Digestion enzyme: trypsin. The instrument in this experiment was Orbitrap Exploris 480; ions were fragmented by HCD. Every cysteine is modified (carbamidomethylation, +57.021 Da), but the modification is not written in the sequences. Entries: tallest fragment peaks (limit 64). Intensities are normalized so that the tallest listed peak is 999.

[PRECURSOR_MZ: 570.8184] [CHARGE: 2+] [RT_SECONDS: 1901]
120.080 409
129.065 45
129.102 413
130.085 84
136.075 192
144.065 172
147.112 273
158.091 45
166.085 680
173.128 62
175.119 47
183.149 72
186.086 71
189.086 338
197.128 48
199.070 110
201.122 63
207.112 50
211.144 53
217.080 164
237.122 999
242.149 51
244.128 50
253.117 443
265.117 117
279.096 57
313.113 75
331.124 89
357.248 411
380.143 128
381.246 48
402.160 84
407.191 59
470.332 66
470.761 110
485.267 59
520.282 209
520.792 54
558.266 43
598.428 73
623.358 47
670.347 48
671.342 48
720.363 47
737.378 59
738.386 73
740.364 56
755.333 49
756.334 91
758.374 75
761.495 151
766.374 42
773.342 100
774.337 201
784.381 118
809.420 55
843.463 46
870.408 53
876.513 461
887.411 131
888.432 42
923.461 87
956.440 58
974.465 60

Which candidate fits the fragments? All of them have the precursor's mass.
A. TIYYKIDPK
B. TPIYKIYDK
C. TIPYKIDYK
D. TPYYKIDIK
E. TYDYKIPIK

TYDYKIPIK, listed as E.

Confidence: firm
Labelled peaks: {"y1": 147.112, "y3": 357.248, "y4": 470.332, "y5": 598.428, "y6": 761.495, "y6++": 381.246, "y7": 876.513, "b2": 265.117, "b3": 380.143, "b6": 784.381, "y1-H2O": 129.102, "y1-NH3": 130.085, "b6-H2O": 766.374, "a2": 237.122, "DYK internal": 407.191, "imm(Y)": 136.075}